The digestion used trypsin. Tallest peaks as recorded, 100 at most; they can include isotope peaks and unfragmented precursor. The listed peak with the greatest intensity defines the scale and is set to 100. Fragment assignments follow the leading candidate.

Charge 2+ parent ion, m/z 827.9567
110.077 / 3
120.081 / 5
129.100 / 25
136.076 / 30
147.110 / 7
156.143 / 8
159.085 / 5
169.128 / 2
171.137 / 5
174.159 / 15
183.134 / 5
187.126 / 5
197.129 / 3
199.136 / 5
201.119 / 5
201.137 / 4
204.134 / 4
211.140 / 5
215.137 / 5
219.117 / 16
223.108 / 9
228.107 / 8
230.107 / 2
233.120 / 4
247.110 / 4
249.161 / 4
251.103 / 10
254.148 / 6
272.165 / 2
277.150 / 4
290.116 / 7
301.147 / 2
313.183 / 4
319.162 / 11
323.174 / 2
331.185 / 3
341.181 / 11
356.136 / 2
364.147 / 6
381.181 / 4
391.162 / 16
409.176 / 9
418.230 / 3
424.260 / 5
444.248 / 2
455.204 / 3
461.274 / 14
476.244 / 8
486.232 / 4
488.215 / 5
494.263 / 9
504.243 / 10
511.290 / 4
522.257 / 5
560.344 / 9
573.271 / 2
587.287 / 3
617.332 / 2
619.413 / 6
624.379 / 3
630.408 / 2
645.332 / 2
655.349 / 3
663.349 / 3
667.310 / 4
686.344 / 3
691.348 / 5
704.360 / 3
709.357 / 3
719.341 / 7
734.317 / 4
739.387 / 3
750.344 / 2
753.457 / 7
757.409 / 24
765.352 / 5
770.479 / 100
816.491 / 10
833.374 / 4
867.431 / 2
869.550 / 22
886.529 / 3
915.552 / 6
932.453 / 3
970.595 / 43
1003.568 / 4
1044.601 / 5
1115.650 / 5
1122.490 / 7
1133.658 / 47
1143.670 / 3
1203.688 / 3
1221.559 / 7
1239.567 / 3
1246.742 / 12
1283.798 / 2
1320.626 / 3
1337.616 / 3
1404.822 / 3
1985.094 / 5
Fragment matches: 147.110 y1; 461.274 y4; 560.344 y5; 770.479 y7; 869.550 y8; 970.595 y9; 1133.658 y10; 1246.742 y11; 1404.822 y13; 251.103 b2; 409.176 b4; 522.257 b5; 444.248 y4-NH3; 753.457 y7-NH3; 1115.650 y10-H2O; 290.116 b3-H2O; 391.162 b4-H2O; 504.243 b5-H2O; 667.310 b6-H2O; 867.431 b8-H2O; 223.108 a2; 494.263 a5; 197.129 internal-VP; 424.260 internal-PLVN; 511.290 internal-PLVNS; 136.076 imm. Y
First choice: YSGTLYTVPLVNSLK, 99%
PTMs: none | Theoretical neutral mass: 1653.8978 Da | Error: +0.6 ppm | Bonds covered: 9 of 14